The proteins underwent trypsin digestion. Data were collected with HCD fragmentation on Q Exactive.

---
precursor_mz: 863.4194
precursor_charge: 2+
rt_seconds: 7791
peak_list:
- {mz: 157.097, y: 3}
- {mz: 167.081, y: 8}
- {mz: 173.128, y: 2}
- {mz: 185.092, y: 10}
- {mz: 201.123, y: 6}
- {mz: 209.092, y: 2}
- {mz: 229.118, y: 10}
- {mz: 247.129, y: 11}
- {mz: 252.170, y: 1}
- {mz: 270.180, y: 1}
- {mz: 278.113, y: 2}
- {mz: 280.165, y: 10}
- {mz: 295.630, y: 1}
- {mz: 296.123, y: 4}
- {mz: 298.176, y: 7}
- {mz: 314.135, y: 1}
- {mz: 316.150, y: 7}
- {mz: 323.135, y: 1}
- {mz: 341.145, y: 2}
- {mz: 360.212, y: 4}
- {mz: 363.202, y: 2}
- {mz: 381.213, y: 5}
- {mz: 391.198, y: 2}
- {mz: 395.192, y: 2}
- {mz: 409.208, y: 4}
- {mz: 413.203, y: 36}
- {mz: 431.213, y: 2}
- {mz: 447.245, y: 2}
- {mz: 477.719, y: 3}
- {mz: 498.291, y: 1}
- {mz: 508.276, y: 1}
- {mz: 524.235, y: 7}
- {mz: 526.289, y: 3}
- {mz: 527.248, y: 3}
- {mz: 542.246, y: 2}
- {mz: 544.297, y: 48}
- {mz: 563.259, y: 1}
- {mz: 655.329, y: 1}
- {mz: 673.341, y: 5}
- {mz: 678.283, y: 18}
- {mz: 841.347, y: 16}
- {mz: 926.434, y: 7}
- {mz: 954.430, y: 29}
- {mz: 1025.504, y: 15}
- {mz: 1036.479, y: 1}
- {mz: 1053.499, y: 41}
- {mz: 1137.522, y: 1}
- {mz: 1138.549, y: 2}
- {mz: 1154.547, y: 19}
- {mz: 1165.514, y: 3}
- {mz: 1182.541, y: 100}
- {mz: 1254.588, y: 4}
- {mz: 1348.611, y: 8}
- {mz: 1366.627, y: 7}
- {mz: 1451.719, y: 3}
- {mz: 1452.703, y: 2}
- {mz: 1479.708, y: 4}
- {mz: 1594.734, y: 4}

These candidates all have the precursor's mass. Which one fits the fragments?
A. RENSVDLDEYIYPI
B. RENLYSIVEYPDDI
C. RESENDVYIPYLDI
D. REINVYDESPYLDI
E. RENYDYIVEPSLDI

Answer: E
Match counts for b and y ions: 2 for A, 3 for B, 5 for C, 5 for D and 16 for E.

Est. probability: 99%
Annotation:
internal PS-CO	157.097
internal PS-H2O	167.081
internal SL-CO	173.128
internal PS	185.092
internal SL	201.123
y2-H2O	229.118
y2	247.129
internal NY	278.113
internal PSL-H2O	280.165
internal EPS-H2O	296.123
internal PSL	298.176
internal EPS	314.135
internal SLD	316.150
y3	360.212
internal VEPS	413.203
y4	447.245
b7++	477.719
y5-H2O	526.289
b8++	527.248
y5	544.297
b4	563.259
y6-H2O	655.329
y6	673.341
b5	678.283
b6	841.347
a7	926.434
b7	954.430
a8	1025.504
b8-NH3	1036.479
b8	1053.499
a9	1154.547
b9-NH3	1165.514
b9	1182.541
b11-H2O	1348.611
b11	1366.627
a12	1451.719
b12	1479.708
b13	1594.734